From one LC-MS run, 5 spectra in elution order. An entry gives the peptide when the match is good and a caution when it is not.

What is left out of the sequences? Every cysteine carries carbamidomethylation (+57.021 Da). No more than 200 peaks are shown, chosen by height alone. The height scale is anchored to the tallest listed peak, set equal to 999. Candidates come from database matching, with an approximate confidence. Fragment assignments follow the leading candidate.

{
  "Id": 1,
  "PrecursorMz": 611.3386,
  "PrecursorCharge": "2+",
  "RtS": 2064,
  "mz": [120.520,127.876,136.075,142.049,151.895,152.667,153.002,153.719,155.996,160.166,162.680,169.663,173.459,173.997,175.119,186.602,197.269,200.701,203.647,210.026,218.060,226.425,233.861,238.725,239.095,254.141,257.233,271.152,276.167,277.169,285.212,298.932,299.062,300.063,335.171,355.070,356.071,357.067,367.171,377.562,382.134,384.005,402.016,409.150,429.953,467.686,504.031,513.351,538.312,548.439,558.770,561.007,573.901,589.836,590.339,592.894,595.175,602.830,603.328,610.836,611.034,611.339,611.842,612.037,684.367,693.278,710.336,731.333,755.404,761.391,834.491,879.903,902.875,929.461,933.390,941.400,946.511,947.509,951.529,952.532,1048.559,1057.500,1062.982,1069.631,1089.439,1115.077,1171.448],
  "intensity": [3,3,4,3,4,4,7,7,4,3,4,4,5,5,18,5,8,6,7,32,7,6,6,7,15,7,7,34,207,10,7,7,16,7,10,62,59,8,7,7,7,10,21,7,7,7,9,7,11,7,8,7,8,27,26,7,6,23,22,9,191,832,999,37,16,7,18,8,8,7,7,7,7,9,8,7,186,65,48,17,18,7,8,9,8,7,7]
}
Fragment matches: y1 at 175.119, b2 at 271.152, y2 at 276.167, y2+i at 277.169, b5 at 538.312, prec-NH3²⁺ at 602.830, prec-NH3²⁺+i at 603.328, prec²⁺ at 611.339, prec²⁺+i at 611.842, y6 at 684.367, y7 at 755.404, b9 at 946.511, b9+i at 947.509, y9 at 951.529, y9+i at 952.532
Sequences that fit:
1. [Carbamyl]-ARPVAPPVDTR	favoured

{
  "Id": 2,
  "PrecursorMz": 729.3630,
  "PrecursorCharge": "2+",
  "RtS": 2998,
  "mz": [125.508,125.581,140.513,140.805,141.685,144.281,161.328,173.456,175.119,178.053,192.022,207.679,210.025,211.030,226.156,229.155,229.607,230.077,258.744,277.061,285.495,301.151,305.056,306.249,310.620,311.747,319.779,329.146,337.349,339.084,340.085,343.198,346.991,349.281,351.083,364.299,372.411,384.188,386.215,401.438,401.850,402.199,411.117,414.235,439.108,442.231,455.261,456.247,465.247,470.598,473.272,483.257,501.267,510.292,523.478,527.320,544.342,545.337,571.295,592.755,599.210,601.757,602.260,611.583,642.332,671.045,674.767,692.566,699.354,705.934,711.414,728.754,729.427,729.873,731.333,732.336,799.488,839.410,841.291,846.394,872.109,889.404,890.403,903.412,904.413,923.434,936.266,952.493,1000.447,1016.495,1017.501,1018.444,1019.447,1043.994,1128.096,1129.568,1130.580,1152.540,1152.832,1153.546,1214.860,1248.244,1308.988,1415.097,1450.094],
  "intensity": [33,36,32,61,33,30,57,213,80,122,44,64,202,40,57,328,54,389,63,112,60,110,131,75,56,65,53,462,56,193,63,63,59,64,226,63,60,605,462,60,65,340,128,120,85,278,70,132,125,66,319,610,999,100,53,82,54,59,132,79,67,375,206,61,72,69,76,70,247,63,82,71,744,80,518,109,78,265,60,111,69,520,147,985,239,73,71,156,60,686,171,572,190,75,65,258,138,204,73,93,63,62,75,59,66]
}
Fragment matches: y1 at 175.119, b2 at 230.077, a3 at 301.151, b3 at 329.146, y3 at 386.215, a4 at 414.235, b4 at 442.231, y5 at 571.295, y6 at 642.332, y7 at 699.354, y9-CH4SO at 839.410, y8 at 846.394, y9 at 903.412, y9+i at 904.413, y10-CH4SO at 952.493, y10 at 1016.495, y10+i at 1017.501, b12-NH3 at 1152.540, b12-NH3+i at 1153.546
Sequences that fit:
1. NN[Deamidated]VLLGM[Oxidation]GAGQPNR	uncertain
2. N[Deamidated]NVLLGM[Oxidation]GAGQPNR	uncertain

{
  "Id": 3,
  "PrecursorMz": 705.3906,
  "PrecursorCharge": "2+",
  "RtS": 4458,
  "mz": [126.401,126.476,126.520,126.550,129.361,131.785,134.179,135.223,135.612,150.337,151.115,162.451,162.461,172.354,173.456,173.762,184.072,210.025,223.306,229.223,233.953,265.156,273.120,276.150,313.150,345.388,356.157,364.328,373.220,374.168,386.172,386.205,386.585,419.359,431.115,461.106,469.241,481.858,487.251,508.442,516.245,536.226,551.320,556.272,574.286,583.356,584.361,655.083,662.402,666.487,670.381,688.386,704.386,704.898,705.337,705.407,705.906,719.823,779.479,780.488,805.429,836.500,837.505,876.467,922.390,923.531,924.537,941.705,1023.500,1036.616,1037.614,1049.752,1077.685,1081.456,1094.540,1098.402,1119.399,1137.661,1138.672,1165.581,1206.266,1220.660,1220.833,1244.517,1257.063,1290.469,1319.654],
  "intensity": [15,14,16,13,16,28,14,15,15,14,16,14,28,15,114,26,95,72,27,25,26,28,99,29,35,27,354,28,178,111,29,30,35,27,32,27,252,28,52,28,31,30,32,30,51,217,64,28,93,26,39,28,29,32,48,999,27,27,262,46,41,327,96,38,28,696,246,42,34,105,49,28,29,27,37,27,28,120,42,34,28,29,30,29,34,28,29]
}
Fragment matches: b2-H2O at 184.072, b3 at 273.120, b4-H2O at 356.157, y3 at 373.220, b4 at 374.168, b5-H2O at 469.241, b5 at 487.251, b6-H2O at 556.272, b6 at 574.286, y5 at 583.356, y5+i at 584.361, y7 at 779.479, y7+i at 780.488, y8 at 836.500, y8+i at 837.505, y9 at 923.531, y9+i at 924.537, y10 at 1036.616, y10+i at 1037.614, y11 at 1137.661, y11+i at 1138.672
Sequences that fit:
1. [Carbamyl]-TGATISGPVPLPTR	probable
Theoretical neutral mass: 1408.7674 Da
Backbone bonds with an ion: 7 of 13

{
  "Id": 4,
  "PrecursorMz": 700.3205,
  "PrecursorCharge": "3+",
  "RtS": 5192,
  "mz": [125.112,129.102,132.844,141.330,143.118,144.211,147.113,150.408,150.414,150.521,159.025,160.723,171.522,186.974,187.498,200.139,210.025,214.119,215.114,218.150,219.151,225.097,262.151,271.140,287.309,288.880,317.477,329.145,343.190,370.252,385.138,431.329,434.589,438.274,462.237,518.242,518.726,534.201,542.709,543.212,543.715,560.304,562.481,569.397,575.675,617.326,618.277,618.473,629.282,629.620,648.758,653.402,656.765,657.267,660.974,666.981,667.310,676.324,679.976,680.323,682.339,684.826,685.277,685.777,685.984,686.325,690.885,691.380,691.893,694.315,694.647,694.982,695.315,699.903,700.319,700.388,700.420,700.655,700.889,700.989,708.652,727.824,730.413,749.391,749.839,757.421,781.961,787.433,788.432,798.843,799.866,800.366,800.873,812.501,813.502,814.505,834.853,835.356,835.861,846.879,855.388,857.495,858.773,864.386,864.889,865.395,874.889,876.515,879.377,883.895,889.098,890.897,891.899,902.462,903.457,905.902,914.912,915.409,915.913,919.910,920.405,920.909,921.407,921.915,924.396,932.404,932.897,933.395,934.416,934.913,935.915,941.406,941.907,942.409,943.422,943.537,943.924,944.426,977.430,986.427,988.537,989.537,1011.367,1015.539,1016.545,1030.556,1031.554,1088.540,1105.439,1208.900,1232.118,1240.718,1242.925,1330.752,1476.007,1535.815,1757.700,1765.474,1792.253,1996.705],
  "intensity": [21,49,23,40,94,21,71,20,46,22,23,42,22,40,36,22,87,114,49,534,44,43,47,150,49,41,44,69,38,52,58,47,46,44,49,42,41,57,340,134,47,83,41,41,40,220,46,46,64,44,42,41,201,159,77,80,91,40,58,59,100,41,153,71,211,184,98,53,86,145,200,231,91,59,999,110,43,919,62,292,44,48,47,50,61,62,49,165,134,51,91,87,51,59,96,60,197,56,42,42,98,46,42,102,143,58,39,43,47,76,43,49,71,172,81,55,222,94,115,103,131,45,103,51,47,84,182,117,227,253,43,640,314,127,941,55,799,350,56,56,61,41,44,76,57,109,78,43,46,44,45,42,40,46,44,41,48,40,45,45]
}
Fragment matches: none made
Sequences that fit: unassigned

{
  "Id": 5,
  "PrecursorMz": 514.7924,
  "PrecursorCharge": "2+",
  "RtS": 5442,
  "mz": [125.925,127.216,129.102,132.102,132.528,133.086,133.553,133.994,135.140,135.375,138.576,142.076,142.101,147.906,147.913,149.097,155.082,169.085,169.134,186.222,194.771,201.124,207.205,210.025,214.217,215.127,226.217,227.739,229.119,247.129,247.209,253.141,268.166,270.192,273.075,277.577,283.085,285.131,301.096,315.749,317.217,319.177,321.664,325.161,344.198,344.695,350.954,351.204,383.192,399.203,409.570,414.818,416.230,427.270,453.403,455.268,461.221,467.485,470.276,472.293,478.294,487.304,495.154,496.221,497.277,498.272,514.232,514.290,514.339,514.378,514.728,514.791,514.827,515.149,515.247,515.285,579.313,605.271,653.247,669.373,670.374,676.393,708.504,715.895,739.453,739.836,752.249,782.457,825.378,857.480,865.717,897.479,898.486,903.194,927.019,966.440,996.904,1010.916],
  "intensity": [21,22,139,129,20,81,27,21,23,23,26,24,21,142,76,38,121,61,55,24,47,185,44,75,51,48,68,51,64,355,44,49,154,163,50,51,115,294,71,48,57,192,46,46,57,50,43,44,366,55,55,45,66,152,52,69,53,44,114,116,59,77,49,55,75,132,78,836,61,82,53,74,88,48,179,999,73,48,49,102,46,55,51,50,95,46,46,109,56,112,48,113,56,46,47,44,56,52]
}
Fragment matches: y1 at 132.102, y2-H2O at 229.119, y2 at 247.129, int. PGI at 268.166, b2 at 319.177, int. FPV at 344.198, int. PVPG at 351.204, int. PGID at 383.192, b3-NH3 at 399.203, b3 at 416.230, b4-NH3 at 498.272, prec²⁺ at 514.791, int. PVPGID at 579.313, b6 at 669.373, b6+i at 670.374, b7 at 782.457, y8 at 857.480, b8 at 897.479, b8+i at 898.486
Sequences that fit:
1. K[Carbamyl]FPVPGIDI	uncertain
2. [Carbamyl]-KFPVPGIDI	outside chance

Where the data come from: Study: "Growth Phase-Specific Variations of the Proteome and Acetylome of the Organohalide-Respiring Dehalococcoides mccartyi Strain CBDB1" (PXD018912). The biological material was derived from Dehalococcoides mccartyi CBDB1. Conditions of this sample: strain: CBDB1; material: cells; medium: carbonate-buffered synthetic medium with acetate, hydrogen and 1,2,3-trichlorobenzene. Proteolysis was carried out with trypsin.